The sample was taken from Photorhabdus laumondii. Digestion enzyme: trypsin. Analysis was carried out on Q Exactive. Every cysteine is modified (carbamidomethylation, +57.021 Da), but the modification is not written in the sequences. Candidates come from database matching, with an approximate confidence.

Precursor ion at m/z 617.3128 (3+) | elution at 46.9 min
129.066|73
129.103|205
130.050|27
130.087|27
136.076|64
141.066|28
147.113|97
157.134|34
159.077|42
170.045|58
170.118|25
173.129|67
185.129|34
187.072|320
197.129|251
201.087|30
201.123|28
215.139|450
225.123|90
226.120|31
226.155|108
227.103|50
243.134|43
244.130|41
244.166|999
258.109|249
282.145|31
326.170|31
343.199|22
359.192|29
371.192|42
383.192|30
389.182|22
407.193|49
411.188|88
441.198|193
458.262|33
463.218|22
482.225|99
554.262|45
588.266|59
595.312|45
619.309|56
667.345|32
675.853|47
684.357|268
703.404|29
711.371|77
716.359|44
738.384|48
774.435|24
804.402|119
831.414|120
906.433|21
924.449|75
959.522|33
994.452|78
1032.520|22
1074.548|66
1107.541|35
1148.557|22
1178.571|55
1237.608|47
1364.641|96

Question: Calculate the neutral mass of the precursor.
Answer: Taking the proton mass 1.00728 off the m/z and then multiplying by 3 gives 1848.917 Da.

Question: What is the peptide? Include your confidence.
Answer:
#1 EIGEALYDKFPEVDPK	99%

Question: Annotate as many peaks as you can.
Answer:
147.113	y_1
244.166	y_2
359.192	y_3
458.262	y_4
684.357	y_6
959.522	y_8
1074.548	y_9
1237.608	y_10
619.309	y_10^2
675.853	y_11^2
711.371	y_12^2
804.402	y_14^2
243.134	b_2
129.103	y_1-18
130.087	y_1-17
226.155	y_2-18
225.123	b_2-18
282.145	b_3-18
411.188	b_4-18
482.225	b_5-18
595.312	b_6-18
1148.557	b_10-18
215.139	a_2
157.134	internal-AL-28
159.077	internal-GE-28
185.129	internal-AL
187.072	internal-GE
201.087	internal-EA
227.103	internal-PE
244.130	internal-DK
258.109	internal-GEA
326.170	internal-PEV
371.192	internal-IGEA
407.193	internal-YDK
441.198	internal-PEVD
463.218	internal-ALYD
554.262	internal-YDKF
136.076	Y immonium

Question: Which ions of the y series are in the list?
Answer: y1, y2, y3, y4, y6, y8, y9, y10, y11, y12 and y14.